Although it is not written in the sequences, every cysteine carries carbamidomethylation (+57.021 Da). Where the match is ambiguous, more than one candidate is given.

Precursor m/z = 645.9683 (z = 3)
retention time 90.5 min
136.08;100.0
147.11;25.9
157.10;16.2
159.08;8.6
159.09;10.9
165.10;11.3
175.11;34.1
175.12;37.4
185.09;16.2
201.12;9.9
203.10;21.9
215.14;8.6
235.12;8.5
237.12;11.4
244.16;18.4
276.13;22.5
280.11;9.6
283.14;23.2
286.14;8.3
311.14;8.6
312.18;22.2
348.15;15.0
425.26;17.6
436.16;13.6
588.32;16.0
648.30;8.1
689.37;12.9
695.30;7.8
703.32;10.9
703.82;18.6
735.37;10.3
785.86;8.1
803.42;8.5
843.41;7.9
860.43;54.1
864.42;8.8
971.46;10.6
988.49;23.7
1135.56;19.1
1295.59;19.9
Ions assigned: 175.12 [y1 +R]; 312.18 [y2 +H]; 425.26 [y3 +L]; 588.32 [y4 +Y]; 689.37 [y5 +T]; 803.42 [y6 +N]; 860.43 [y7 +G]; 988.49 [y8 +Q]; 1135.56 [y9 +F]; 1295.59 [y10 +C]; 648.30 [y10++]; 785.86 [y12++ +FQ]; 203.10 [b2 +TT]; 843.41 [y7-NH3]; 971.46 [y8-NH3]; 703.32 [y11-H2O++]; 703.82 [y11-NH3++]; 185.09 [b2-H2O]; 348.15 [b3-H2O]; 175.11 [a2]; 276.13 [int. FQ]; 283.14 [int. YF-CO]; 311.14 [int. YF]; 436.16 [int. FQC]; 136.08 [imm. Y]
Call: TTYFQCFQGNTYLHR (probable)
Modified residues: only the fixed ones
Calculated monoisotopic mass: 1934.8734 Da
Error: +5.0 ppm
Matched intensity: 76%
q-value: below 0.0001
Protein: chitinase (LOC115583589, A0A671V8G3)
Position in protein: 422-436
Taxon: Sparus aurata
Order taken from the database: F4-Q5

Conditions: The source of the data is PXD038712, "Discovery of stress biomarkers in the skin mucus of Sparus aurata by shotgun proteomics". The sample was taken from Sparus aurata. Recorded for this sample: material: skin mucus; treatment: hypoxia. Proteolysis was carried out with trypsin. The mass spectrometer was Q Exactive.